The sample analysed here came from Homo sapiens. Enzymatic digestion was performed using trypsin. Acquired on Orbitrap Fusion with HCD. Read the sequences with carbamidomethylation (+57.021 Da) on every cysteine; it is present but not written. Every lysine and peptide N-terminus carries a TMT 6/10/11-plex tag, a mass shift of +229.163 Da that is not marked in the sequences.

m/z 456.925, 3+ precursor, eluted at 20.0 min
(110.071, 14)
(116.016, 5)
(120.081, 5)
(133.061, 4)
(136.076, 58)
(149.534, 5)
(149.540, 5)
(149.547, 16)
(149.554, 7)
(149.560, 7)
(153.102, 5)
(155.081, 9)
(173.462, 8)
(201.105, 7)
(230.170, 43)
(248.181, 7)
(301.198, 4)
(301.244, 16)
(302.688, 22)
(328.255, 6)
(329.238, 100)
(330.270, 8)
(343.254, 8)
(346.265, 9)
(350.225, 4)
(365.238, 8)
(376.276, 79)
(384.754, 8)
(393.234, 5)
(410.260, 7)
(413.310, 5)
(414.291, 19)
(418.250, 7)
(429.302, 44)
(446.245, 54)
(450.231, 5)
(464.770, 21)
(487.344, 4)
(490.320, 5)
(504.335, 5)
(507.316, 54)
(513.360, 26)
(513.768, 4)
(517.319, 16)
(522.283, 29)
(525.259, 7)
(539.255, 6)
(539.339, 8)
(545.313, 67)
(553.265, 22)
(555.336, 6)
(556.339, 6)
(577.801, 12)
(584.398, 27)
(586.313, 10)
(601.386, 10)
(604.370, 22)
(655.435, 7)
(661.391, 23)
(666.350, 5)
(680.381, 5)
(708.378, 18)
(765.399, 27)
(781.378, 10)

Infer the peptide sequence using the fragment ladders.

The precursor ion at m/z 456.925 carries charge 3+, so its neutral mass is 1367.753 Da.

y ladder, read from the C-terminal end, beginning with water plus a proton (19.018):
y1 376.276: +357.258 = K(+229.16)
y2 507.316: +131.040 = M
y3 604.370: +97.054 = P
y4 661.391: +57.021 = G
Going from the last y ion to the whole peptide (MH+): 707.37 = unidentified residues

Take a proton (1.007) as the start and read the b series from the N-terminus:
b2 446.245: +445.238 = a gap that could be D + T, or E + S, after taking off the terminal +229.16
b3 545.313: +99.068 = V
b4 708.378: +163.065 = Y
b5 765.399: +57.021 = G
Subtracting water and the last b ion from MH+: 585.35 = unidentified residues

What the steps support is [445.238 Da]VYGPMK; they leave the rest open.

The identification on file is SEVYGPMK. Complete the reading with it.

[TMT6plex]-SE weighs 445.238, for the gap of 445.238.
Total: 1367.752 Da calculated, 1367.753 Da from the precursor.

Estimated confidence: 0.99
Labelled peaks:
immonium Y	136.076
internal GP	155.081
intact tag	230.170
y3^2	302.688
y1	376.276
a2	418.250
b2	446.245
y2	507.316
a3	517.319
b3	545.313
y3	604.370
y4	661.391
a4	680.381
b4	708.378
b5	765.399